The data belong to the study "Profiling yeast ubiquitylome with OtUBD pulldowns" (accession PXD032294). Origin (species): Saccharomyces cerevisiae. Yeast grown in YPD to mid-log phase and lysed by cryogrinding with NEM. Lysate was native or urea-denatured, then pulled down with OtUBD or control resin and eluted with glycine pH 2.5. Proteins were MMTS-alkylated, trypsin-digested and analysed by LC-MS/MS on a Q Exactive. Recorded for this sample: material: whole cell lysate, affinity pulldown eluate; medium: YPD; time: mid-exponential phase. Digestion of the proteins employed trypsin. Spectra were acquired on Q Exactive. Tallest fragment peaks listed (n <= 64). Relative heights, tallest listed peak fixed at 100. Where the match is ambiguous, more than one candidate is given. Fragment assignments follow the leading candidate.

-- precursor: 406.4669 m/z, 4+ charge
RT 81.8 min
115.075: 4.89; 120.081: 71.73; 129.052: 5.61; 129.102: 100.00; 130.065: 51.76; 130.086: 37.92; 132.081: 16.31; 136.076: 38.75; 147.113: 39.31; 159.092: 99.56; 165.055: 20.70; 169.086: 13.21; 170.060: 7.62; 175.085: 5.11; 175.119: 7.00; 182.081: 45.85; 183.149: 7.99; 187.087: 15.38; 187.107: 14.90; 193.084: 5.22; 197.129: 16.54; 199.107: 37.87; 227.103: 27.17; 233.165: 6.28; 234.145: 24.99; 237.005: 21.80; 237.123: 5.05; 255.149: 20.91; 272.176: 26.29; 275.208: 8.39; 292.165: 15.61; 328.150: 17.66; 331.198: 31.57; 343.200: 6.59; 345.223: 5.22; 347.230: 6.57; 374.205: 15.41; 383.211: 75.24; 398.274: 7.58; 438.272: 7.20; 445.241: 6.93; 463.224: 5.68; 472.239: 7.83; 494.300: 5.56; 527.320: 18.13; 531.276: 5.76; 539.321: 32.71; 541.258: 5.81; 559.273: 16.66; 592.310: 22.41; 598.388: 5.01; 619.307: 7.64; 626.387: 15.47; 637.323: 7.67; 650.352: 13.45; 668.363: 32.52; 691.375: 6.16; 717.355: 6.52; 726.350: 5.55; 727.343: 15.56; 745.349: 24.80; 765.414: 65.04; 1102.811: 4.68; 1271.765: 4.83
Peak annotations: y1 +K 147.113 | y2 +K 275.208 | y3 +Y 438.272 | y4 +T 539.321 | y5 +E 668.363 | y6 +P 765.414 | y6^2+ 383.211 | b3 +KVD 343.200 | b4 +E 472.239 | b5 +S 559.273 | b6 +W 745.349 | y1-H2O 129.102 | y1-NH3 130.086 | y5-H2O 650.352 | y6-H2O^2+ 374.205 | b5-H2O 541.258 | b6-H2O 727.343 | a5 531.276 | a6 717.355 | internal PE-CO 199.107 | internal PE 227.103 | internal YK 292.165 | internal PET 328.150 | internal PETYK 619.307 | Y immonium 136.076 | W immonium 159.092
Peptide candidates:
  KVDESWLPETYKK (high)
Modifications: none
Molecular formula: C75H115N17O23
Backbone bonds with an ion: 10 of 12
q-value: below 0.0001
Protein match: Increased recombination centers protein 22 (IRC22, P40006)
Location: 213-225
Taxon: Saccharomyces cerevisiae
Observed mass: 1621.838 Da
Order not shown by the fragments: K1-D3